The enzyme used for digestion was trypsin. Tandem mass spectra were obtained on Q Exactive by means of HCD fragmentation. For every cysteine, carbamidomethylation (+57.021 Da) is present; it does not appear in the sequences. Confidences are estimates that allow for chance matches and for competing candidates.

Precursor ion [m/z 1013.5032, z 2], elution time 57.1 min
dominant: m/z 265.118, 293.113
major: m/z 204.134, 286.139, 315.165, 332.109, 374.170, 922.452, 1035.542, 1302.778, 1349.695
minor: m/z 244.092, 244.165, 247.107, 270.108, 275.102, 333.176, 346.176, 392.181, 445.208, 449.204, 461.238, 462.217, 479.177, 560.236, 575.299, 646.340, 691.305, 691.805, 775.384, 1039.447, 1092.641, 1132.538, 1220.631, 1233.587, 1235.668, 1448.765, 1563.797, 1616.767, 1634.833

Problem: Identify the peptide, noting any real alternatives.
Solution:
1. EYVADVNSIIFEAIEQ[+0.9840]GK (confidence 0.99)

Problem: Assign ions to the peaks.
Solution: b2 293.113; a2 265.118; internal-VAD 286.139; y9 1035.542; b3-H2O 374.170; y12 1349.695; y8 922.452; y3-H2O 315.165; y2 204.134; b2-H2O 275.102; y15 1634.833; y3 333.176; b3 392.181; internal-IFEA 461.238; y14 1563.797; y6 646.340; y7 775.384; b5-H2O 560.236; b4-H2O 445.208; y4 462.217; internal-YVAD 449.204; y13 1448.765; y5 575.299